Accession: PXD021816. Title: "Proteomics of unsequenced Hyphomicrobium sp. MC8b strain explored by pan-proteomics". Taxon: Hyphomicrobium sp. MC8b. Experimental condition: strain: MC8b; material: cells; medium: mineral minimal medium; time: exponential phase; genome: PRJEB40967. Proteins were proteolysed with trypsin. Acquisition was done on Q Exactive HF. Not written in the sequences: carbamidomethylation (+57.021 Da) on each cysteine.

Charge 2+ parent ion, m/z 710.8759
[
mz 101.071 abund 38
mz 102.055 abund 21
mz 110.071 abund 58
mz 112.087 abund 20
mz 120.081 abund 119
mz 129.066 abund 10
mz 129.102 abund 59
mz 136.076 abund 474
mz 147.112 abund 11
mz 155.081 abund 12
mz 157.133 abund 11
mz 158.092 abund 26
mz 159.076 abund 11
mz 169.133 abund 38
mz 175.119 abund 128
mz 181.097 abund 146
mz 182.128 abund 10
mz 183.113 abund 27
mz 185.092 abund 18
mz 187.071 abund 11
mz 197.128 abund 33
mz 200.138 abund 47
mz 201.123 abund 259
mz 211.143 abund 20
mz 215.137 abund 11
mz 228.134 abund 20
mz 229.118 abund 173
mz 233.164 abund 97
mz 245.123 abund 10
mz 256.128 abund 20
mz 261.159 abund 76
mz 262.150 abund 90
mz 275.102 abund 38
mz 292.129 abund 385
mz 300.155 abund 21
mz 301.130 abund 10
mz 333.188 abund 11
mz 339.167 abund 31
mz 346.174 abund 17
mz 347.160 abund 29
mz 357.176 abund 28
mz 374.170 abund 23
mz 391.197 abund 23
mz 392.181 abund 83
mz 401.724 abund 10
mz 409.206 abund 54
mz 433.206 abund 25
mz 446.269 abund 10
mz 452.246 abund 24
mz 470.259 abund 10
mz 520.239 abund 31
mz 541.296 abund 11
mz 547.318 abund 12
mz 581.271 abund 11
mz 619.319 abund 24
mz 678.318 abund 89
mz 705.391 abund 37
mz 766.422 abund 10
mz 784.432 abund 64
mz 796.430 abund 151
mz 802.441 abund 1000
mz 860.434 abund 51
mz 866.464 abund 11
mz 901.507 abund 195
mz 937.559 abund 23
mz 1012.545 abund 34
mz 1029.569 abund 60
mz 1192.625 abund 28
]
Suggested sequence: Q(deam)VYQVPSATLASR
Match probability: 98%
Molecular formula: C62H101N17O21; Precursor mass error: +1.0 ppm; Share of listed intensity explained: 73%; Bond coverage: 10 of 12; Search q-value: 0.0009; Neutral mass: 1419.737 Da; Order not fixed by the main ion series: Q1-V2, S7-A8
Peak assignments: 101.071 imm Q, 102.055 a1+, 112.087 imm R-NH3, 136.076 imm Y, 158.092 y1-NH3+, 159.076 SA internal, 169.133 VP-CO internal, 175.119 y1+, 185.092 PS internal, 197.128 VP internal, 200.138 QV-CO internal, 201.123 a2+, 215.137 TL internal, 228.134 QV internal, 229.118 b2+, 245.123 y2-NH3+, 256.128 PSA internal, 262.150 y2+, 292.129 YQ internal, 333.188 y3+, 357.176 PSAT internal, 374.170 b3-H2O+, 391.197 VYQ internal, 392.181 b3+, 401.724 y8++, 446.269 y4+, 470.259 PSATL internal, 520.239 b4+, 541.296 PSATLA internal, 547.318 y5+, 705.391 y7+, 784.432 y8-H2O+, 802.441 y8+, 901.507 y9+, 1012.545 y10-NH3+, 1029.569 y10+, 1192.625 y11+